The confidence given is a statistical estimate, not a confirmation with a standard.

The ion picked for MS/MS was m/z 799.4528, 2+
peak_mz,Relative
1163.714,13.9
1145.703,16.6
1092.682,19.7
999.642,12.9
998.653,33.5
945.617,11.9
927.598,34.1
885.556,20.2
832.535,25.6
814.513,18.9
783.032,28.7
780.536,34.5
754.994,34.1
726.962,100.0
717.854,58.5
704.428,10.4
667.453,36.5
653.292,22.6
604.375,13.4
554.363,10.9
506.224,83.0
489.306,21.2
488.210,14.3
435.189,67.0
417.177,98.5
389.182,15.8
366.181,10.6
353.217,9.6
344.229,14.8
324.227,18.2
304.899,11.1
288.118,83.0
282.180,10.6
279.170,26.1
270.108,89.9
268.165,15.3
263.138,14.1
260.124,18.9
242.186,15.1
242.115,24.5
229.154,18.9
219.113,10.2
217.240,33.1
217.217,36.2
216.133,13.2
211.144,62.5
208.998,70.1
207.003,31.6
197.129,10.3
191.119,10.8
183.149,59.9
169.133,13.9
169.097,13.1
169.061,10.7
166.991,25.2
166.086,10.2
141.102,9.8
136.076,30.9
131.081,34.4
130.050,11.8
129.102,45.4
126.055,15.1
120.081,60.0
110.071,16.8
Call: (ac)-SGTFAFLKSKPIIF (confidence 99%)
Modifications: acetylation on the N-terminus | Molecular formula: C79H120N16O19 | Calculated monoisotopic mass: 1596.8916 Da | Precursor mass error: -0.3 ppm | Cleavages seen: 10 of 13 | From protein: NADP-retinol dehydrogenase (HERILL_LOCUS625, A0A7R8UAL0) | Protein positions: 2-15 | Taxon: Hermetia illucens | Measured neutral mass: 1596.891 Da | Stretches of unproven order: G2-T3, S9-K10, P11-I12
Annotation: 166.09 (y1), 279.17 (y2), 489.31 (y4), 704.43 (y6), 832.54 (y7), 945.62 (y8), 1092.68 (y9), 1163.71 (y10), 130.05 (b1), 288.12 (b3), 435.19 (b4), 506.22 (b5), 653.29 (b6), 814.51 (y7-H2O), 927.60 (y8-H2O), 1145.70 (y10-H2O), 169.06 (b2-H2O), 270.11 (b3-H2O), 417.18 (b4-H2O), 488.21 (b5-H2O), 260.12 (a3), 183.15 (PI-CO internal), 191.12 (FA-CO internal), 211.14 (PI internal), 216.13 (KS internal), 219.11 (FA internal), 242.19 (LK internal), 324.23 (PII internal), 344.23 (KSK internal), 366.18 (FAF internal), 120.08 (immonium F)

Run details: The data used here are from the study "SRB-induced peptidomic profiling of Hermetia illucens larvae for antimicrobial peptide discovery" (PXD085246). The sample analysed here came from Hermetia illucens. No protease was used to prepare these peptides. These are HCD spectra acquired on Q Exactive HF-X.